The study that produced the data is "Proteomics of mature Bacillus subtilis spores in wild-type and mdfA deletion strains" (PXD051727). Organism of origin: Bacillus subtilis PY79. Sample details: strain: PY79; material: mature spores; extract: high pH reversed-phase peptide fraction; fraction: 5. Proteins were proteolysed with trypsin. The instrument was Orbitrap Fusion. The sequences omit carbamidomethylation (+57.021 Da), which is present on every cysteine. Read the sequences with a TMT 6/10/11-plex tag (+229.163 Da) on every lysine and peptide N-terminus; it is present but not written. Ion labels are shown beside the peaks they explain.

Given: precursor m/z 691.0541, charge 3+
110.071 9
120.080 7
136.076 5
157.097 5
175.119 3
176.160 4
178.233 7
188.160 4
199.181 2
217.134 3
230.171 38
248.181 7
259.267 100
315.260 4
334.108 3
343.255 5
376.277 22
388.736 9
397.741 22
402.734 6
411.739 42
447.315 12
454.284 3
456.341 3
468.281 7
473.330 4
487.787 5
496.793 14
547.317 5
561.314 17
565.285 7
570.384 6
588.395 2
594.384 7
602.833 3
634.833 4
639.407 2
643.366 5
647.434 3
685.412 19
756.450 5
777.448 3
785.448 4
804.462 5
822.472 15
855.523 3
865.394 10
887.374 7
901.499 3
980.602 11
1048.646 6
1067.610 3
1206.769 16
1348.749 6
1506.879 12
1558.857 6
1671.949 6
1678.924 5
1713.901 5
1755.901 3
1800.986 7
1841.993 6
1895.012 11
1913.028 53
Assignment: no confident match